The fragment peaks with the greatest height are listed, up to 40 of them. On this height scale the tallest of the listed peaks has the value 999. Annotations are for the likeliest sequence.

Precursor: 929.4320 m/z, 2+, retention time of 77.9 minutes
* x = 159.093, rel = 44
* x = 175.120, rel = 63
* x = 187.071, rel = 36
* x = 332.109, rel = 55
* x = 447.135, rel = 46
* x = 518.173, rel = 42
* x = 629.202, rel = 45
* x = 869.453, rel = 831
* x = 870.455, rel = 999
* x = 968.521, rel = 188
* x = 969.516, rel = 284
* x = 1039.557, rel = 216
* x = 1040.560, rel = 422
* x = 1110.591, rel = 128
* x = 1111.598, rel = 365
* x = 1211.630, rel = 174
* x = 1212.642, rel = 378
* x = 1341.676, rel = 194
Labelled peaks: none made
Peptide candidates: no confident match

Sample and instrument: Organism: Streptococcus mutans serotype C. Experimental condition: material: cytoplasmic membrane; medium: Terleckyj defined medium; genotype: srtA deletion. The peptides come from proteins digested with trypsin. Instrument = Q Exactive HF.